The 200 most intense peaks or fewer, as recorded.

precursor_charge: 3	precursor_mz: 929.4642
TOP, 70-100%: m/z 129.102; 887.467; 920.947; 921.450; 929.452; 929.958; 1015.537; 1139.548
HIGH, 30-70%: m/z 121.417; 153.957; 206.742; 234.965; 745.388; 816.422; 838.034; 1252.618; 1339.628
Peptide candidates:
  AGVKPEDVDEVLM[Oxidation]GCVLQAAQGQSVAR - possible
Peak identities: 745.388 -> y7, 816.422 -> y8, 887.467 -> y9, 929.452 -> parent+++, 1015.537 -> y10, 1139.548 -> b11, 1252.618 -> b12

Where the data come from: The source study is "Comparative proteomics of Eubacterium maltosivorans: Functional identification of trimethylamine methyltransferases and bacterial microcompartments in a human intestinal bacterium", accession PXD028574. Sample organism: Eubacterium maltosivorans. The sample: material: cells; medium: basal medium with 2.5 g/L peptone and 2.5 g/L yeast extract; treatment: betaine; dose: 20 mM; time: late exponential phase. The sample was digested using trypsin. MS/MS on Orbitrap Exploris 480, fragmentation by HCD.